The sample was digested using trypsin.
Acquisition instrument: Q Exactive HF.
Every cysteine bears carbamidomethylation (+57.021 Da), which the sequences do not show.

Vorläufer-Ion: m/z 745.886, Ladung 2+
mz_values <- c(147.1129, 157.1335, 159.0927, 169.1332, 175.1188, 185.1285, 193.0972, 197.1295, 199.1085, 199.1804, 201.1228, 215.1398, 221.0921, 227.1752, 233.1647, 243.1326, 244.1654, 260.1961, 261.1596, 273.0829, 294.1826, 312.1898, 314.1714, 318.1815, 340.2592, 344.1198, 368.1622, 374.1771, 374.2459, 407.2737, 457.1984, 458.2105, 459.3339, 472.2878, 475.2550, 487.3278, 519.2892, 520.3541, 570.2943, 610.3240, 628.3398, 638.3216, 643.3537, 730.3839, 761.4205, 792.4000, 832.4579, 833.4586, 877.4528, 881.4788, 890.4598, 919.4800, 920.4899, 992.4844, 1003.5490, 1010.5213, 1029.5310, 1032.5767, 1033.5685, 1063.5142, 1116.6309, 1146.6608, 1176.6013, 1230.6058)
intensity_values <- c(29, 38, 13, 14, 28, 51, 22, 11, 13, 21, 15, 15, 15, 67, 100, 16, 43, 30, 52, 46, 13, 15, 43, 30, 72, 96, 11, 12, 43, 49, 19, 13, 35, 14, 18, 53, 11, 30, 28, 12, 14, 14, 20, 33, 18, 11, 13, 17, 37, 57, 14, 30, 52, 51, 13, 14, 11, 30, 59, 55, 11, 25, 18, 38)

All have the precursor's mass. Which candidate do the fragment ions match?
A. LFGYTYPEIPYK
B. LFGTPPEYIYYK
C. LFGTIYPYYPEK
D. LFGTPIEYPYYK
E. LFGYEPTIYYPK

E: LFGYEPTIYYPK. Counting the matched b and y ions gives 5 for A, 4 for B, 4 for C, 5 for D and 8 for E.

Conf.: 0.95
Fragment assignments: 147.1129 -> y1 | 233.1647 -> a2 | 244.1654 -> y2 | 261.1596 -> b2 | 294.1826 -> int(PTI-H2O) | 312.1898 -> int(PTI) | 318.1815 -> b3 | 368.1622 -> int(FGY) | 475.2550 -> int(PTIY) | 570.2943 -> y4 | 638.3216 -> int(PTIYY) | 881.4788 -> y7 | 1010.5213 -> y8 | 1230.6058 -> y10
Further peaks fit a co-eluting peptide: ALEIADFSGNPLSR, charge 2, m/z 745.39; its peaks: 175.1188 -> y1 | 185.1285 -> b2 | 314.1714 -> b3 | 472.2878 -> y4 | 643.3537 -> y6 | 730.3839 -> y7 | 877.4528 -> y8 | 992.4844 -> y9 | 1063.5142 -> y10 | 1176.6013 -> y11